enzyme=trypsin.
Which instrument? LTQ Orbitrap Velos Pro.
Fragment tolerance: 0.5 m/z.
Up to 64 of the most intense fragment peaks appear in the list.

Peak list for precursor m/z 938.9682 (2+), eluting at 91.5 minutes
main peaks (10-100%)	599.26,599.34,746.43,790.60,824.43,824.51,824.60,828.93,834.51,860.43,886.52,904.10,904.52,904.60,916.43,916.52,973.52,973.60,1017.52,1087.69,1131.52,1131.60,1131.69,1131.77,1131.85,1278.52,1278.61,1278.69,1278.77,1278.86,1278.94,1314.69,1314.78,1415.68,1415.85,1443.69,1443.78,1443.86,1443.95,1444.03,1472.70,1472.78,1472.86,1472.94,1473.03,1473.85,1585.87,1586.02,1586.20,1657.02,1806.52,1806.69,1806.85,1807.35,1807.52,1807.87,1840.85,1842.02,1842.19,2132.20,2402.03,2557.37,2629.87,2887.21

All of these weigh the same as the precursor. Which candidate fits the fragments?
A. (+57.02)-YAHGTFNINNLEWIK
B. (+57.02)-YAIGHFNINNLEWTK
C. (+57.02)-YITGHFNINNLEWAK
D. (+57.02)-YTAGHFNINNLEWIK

Option: B; peptide: (+57.02)-YAIGHFNINNLEWTK.

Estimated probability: 0.85
What each peak is:
1585.87,y13
1472.78,y12
1278.77,y10
904.60,y7
1443.95,b12
1131.69,y9
973.60,b8
1314.78,b11
599.34,b5
746.43,b6
860.43,b7
1415.85,y11
828.93,y14++
1017.52,y8
886.52,y7-H2O
790.60,y6
1657.02,y14
1087.69,b9